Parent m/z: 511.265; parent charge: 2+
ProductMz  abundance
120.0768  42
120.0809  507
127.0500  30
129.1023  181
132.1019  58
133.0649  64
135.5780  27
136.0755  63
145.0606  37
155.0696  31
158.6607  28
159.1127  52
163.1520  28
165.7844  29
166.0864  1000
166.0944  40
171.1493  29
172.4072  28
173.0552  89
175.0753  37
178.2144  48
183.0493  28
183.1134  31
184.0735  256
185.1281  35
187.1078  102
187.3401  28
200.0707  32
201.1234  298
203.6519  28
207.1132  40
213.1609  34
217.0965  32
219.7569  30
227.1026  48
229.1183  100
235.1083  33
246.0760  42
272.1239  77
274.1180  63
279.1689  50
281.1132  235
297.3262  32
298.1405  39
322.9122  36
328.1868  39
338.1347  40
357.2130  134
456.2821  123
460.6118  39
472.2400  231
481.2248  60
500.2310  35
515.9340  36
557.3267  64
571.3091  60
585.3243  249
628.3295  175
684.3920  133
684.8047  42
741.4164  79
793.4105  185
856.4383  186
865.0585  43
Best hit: DLKDIVGDF (99%)
Chemical formula: C46H72N10O16; Monoisotopic mass: 1020.5128 Da; Explained intensity: 63%; Protein match: Mitochondrial enolase superfamily member 1 (ENOSF1, Q7L5Y1); Organism: Homo sapiens; Observed mass: 1020.515 Da
Peak annotations:
* 120.0809 = imm F
* 145.0606 = GD-CO internal
* 166.0864 = y1
* 173.0552 = GD internal
* 201.1234 = a2
* 213.1609 = IV internal
* 229.1183 = b2
* 272.1239 = VGD internal
* 281.1132 = y2
* 328.1868 = DIV internal
* 338.1347 = y3
* 357.2130 = b3
* 456.2821 = KDIV internal
* 472.2400 = b4
* 557.3267 = a5
* 585.3243 = b5
* 684.3920 = b6
* 741.4164 = b7
* 793.4105 = y7
* 856.4383 = b8

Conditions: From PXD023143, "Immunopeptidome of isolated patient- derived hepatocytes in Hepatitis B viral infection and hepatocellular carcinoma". The sample material stems from Homo sapiens. Sample details: extract: HLA-I bound peptides (immunoprecipitation). There was no protease digestion in this experiment. Peptides were fragmented with HCD and the spectra were recorded on Orbitrap Fusion Lumos.